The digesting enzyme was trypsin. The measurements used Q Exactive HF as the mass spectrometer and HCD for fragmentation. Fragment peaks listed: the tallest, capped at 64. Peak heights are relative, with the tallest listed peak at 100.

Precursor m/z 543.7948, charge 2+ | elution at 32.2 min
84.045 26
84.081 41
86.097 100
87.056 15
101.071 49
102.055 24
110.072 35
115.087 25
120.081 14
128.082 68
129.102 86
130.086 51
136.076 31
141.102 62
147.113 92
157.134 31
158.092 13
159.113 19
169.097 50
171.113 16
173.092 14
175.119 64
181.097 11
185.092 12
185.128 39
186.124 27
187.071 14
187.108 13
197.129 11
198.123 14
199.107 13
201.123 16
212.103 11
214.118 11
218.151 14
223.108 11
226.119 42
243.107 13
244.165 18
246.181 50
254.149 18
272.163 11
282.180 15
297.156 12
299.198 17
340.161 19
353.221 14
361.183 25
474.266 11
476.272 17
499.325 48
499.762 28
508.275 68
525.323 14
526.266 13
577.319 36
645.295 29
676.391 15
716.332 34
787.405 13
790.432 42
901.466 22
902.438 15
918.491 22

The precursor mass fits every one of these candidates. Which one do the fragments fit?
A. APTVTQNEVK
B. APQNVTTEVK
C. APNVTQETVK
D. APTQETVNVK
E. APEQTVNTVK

The peptide is APQNVTTEVK (B). The b and y ion matches total 5 for A, 10 for B, 6 for C, 5 for D and 5 for E.

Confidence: 99%
Annotation:
mz,ion
147.113,y1
246.181,y2
476.272,y4
577.319,y5
676.391,y6
790.432,y7
918.491,y8
508.275,y9++
169.097,b2
297.156,b3
129.102,y1-H2O
130.086,y1-NH3
901.466,y8-NH3
499.762,y9-NH3++
141.102,a2
340.161,int PQN
84.045,immonium E-H2O
84.081,immonium K-NH3
87.056,immonium N
101.071,immonium Q
102.055,immonium E